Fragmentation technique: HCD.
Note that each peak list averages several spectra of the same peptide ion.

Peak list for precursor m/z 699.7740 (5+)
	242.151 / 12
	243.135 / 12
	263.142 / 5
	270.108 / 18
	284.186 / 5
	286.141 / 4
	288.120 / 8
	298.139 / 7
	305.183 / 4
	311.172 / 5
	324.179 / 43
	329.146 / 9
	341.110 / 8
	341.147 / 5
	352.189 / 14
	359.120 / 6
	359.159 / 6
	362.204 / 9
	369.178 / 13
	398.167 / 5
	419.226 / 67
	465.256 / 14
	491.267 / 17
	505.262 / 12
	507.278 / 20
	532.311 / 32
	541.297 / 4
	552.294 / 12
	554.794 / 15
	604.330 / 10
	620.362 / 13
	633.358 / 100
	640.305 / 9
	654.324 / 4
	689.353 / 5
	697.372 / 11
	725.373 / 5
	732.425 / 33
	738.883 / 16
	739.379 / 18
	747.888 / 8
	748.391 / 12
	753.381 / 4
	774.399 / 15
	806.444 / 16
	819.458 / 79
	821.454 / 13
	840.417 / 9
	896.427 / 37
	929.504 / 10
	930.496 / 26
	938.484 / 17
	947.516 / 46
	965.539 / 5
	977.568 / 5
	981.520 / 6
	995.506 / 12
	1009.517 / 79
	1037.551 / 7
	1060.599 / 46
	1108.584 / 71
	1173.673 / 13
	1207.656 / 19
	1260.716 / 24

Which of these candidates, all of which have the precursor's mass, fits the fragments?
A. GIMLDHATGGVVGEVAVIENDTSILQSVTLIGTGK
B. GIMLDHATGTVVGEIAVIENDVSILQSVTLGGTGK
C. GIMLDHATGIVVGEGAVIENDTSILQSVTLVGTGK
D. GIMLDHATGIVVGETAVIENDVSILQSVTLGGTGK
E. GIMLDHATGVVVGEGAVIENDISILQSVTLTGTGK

D

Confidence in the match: almost certain, 98%
Fragment ions: {"242.151": "internal LQ", "243.135": "internal IE", "270.108": "internal GET-H2O", "286.141": "internal VGE", "288.120": "internal GET", "305.183": "y3", "329.146": "internal NDV", "341.110": "internal END-H2O", "359.120": "internal END", "359.159": "internal GETA", "362.204": "y4", "419.226": "y5", "465.256": "y10-H2O²⁺", "505.262": "b10²⁺", "532.311": "y6", "554.794": "b11²⁺", "604.330": "b12²⁺", "633.358": "y7", "732.425": "y8", "738.883": "b15-H2O²⁺", "739.379": "b15-H2O²⁺ isotope", "747.888": "b15²⁺", "748.391": "b15²⁺ isotope", "774.399": "b16-H2O²⁺", "819.458": "y9", "896.427": "b9", "929.504": "y10-H2O", "930.496": "y10-NH3", "947.516": "y10", "965.539": "y19²⁺", "981.520": "a10", "1009.517": "b10", "1060.599": "y11", "1108.584": "b11", "1173.673": "y12", "1207.656": "b12", "1260.716": "y13"}